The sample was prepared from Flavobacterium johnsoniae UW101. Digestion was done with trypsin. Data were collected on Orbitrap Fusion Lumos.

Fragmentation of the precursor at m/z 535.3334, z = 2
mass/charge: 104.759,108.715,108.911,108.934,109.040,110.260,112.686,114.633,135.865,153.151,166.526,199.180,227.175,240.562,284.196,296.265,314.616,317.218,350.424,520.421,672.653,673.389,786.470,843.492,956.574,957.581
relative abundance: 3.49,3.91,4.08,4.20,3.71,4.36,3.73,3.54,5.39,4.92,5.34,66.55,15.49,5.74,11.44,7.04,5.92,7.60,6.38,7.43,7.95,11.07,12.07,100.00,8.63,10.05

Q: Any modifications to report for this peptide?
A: No.

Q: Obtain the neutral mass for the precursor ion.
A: M = (m/z − 1.00728) × 2 = 1068.652 Da.

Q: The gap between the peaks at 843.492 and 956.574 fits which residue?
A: Gap of 113.082 observed, consistent with residue mass 113.084 for leucine or isoleucine (L/I).

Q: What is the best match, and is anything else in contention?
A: LLGLNELGLK
Chance of being right: 0.99

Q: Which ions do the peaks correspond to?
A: 199.180 (a2+) | 227.175 (b2+) | 284.196 (b3+) | 317.218 (y3+) | 673.389 (y6+) | 786.470 (y7+) | 843.492 (y8+) | 956.574 (y9+) | 957.581 (y9+ iso1)

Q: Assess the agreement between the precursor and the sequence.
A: The calculated m/z is 535.3344, so the error is -1.9 ppm.

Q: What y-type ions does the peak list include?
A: y3, y6, y7, y8 and y9.

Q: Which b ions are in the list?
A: b2 and b3.